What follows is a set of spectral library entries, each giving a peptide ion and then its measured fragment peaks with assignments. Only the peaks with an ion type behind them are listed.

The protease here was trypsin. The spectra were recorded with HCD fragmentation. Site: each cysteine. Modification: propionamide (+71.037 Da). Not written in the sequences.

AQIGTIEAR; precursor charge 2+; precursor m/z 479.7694
84.045/43 [E-H2O immonium], 86.097/353 [L/I immonium]
101.071/34 [Q immonium], 143.117/37 [int. IG-CO]
171.112/45 [int. IG], 172.107/39 [a2]
175.119/127 [y1], 183.076/436 [b2-NH3]
200.103/1000 [b2], 246.156/247 [y2]
313.185/21 [b3], 375.199/47 [y3]
488.281/73 [y4], 589.329/70 [y5]
628.342/40 [y6-H2O], 646.351/600 [y6]
741.419/33 [y7-H2O], 759.435/395 [y7]
870.467/30 [y8-NH3]
ID confidence: 99%

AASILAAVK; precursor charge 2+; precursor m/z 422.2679
60.045/42 [S immonium], 72.081/437 [V immonium]
84.081/312 [K-NH3 immonium], 86.097/1000 [L/I immonium]
115.087/896 [a2], 129.102/202 [y1-H2O]
130.086/116 [y1-NH3], 131.081/78 [int. AS-CO]
143.081/556 [b2], 147.113/237 [y1]
157.133/57 [int. LA-CO], 159.076/109 [int. AS]
173.128/282 [int. SI-CO], 185.128/42 [int. LA]
201.123/138 [int. SI], 212.102/58 [b3-H2O]
230.112/109 [b3], 242.149/42 [int. AAV]
246.181/129 [y2], 256.166/117 [int. LAA]
314.207/52 [int. SIL], 317.217/125 [y3]
325.187/47 [b4-H2O], 355.233/41 [int. LAAV]
385.244/77 [int. ASIL], 388.255/181 [y4]
438.270/83 [b5-H2O], 456.281/89 [b5]
501.338/312 [y5], 614.417/71 [y6]
701.455/137 [y7]
ID confidence: 99%

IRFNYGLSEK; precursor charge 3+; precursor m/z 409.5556
86.097/1000 [L/I immonium], 102.055/91 [E immonium]
112.087/27 [R-NH3 immonium], 120.081/452 [F immonium]
129.102/352 [y1-H2O], 130.086/268 [y1-NH3]
136.076/960 [Y immonium], 143.118/112 [int. GL-CO]
147.113/517 [y1], 171.112/35 [int. GL]
189.087/37 [int. SE-CO], 199.070/28 [int. SE-H2O]
201.124/69 [int. LS], 217.082/40 [int. SE]
253.166/121 [b2-NH3], 258.145/117 [y2-H2O]
270.192/56 [b2], 276.155/71 [y2]
363.187/324 [y3], 417.264/41 [b3]
476.270/158 [y4], 503.309/76 [a4]
531.303/387 [b4], 533.292/209 [y5]
723.394/28 [a6], 734.358/115 [b6-NH3]
751.387/78 [b6]
ID confidence: 99%

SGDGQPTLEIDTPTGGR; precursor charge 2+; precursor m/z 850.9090
145.060/88 [b2], 175.119/47 [y1]
260.087/165 [b3], 301.114/52 [int. DGQ]
317.108/104 [b4], 427.157/134 [b5-H2O]
428.141/105 [b5-NH3], 441.233/68 [int. PTLE]
445.167/160 [b5], 487.263/186 [y5]
588.308/378 [y6], 628.826/109 [y12++]
703.336/224 [y7], 816.421/239 [y8]
945.462/251 [y9], 1058.547/129 [y10]
1159.594/90 [y11], 1238.638/88 [y12-H2O]
1256.647/1000 [y12]
ID confidence: 99%